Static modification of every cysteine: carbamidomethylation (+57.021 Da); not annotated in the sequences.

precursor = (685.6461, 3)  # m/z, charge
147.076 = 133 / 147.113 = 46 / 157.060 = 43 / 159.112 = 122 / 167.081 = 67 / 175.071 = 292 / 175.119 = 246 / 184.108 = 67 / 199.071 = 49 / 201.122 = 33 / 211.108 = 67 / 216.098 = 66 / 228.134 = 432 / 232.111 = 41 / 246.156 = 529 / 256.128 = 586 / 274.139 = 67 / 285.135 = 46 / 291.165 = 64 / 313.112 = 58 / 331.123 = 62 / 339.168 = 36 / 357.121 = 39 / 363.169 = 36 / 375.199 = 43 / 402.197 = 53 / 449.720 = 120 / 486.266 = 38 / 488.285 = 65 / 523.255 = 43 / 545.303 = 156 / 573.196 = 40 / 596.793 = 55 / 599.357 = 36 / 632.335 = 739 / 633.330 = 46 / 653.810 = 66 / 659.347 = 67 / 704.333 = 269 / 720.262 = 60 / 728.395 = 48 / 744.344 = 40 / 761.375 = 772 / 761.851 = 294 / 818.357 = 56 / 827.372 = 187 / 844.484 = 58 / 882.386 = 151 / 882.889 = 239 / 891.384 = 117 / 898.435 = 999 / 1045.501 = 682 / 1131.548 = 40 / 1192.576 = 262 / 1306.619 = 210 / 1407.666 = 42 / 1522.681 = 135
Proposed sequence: SSVQMN[+0.9840]TNFFHESGLEAR 0.99
Modified residues: deamidation on N6
Formula: C87H131N25O31S
Precursor error: +0.1 ppm
Cleavages seen: 16 of 17
Stretches of unproven order: none
Fragment matches: a2 (147.076) | b2-H2O (157.060) | b2 (175.071) | y1 (175.119) | internal TN (216.098) | internal VQ (228.134) | y2 (246.156) | b3-H2O (256.128) | b3 (274.139) | internal FH (285.135) | internal N[+0.9840]TN-H2O (313.112) | internal N[+0.9840]TN (331.123) | internal TNF (363.169) | y3 (375.199) | b4 (402.197) | y8^2 (449.720) | y4 (488.285) | y9^2 (523.255) | y5 (545.303) | y10^2 (596.793) | y6 (632.335) | y11^2 (653.810) | y12^2 (704.333) | y7-NH3 (744.344) | y7 (761.375) | y13^2 (761.851) | y14-H2O^2 (818.357) | y14^2 (827.372) | y15-H2O^2 (882.386) | y15-NH3^2 (882.889) | y15^2 (891.384) | y8 (898.435) | y9 (1045.501) | y10 (1192.576) | y11 (1306.619) | y12 (1407.666) | y13 (1522.681)

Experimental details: The digesting enzyme was trypsin. Which instrument? Q Exactive Plus.